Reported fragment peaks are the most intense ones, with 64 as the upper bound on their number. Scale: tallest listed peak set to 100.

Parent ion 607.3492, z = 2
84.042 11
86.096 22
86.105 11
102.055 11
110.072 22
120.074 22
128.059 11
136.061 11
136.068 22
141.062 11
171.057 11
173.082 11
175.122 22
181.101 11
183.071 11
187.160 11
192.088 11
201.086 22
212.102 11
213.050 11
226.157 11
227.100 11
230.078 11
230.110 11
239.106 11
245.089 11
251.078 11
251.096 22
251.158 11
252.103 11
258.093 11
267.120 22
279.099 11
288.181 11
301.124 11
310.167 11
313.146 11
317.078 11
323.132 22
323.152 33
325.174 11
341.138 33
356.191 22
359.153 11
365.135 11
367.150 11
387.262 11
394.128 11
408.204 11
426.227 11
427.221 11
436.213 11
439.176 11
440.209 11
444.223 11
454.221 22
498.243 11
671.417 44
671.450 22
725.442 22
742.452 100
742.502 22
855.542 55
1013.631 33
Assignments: y1 = 175.12; y6 = 671.42; y7 = 742.45; y8 = 855.54; b2 = 201.09; b4 = 359.15; y7-NH3 = 725.44; b5-H2O = 454.22; a1 = 102.06; a3 = 230.11; int AGLN = 356.19; imm L/I = 86.10
Top hit: EAGTIAGLNVLR (confidence 0.90)
Chemical formula: C52H92N16O17; Intensity explained: 33%; Protein match: Chaperone protein DnaK (dnaK, P55994); Position in protein: 155-166; Taxon: Helicobacter pylori; Precursor neutral mass: 1212.684 Da; Order not fixed by the main ion series: E1-A2, G3-T4, G7-L11

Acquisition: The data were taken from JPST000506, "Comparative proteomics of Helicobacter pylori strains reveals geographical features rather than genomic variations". The sample: organism: Helicobacter pylori. Proteins were cut into peptides with trypsin.